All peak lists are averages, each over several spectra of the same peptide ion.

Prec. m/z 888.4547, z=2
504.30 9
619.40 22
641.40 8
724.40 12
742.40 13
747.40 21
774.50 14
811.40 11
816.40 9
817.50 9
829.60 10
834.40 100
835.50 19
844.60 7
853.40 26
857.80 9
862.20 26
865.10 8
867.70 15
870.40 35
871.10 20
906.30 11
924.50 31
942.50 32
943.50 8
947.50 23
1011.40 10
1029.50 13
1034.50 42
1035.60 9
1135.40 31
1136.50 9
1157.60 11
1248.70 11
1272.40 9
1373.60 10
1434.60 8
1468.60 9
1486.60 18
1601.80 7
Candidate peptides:
* DLLGELTSLSQDTIDR: almost certain, 99%
PTMs: none; Molecular formula: C74H126N20O30; Monoisotopic mass: 1774.8949 Da; Source protein: Sister chromatid cohesion protein pds5 (pds5, Q9HFF5); Location: 29-44
Assigned peaks:
504.30: y4
619.40: y5 +D
747.40: y6 +Q
834.40: y7 +S
947.50: y8 +L
1034.50: y9 +S
1135.40: y10 +T
1248.70: y11 +L
1434.60: y13 +GE
774.50: y14(2+) +L
641.40: b6
742.40: b7 +T
942.50: b9 +SL
1029.50: b10 +S
1157.60: b11 +Q
1373.60: b13 +DT
1601.80: b15 +ID
816.40: y7-H2O
724.40: b7-H2O
811.40: b8-H2O
924.50: b9-H2O
835.50: y7 iso1
943.50: b9 iso1
1035.60: y9 iso1
1136.50: y10 iso1

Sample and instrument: The material is from Schizosaccharomyces pombe. Precursor fragmentation: CID. Fragment masses are of low resolution, good to about 0.5 m/z.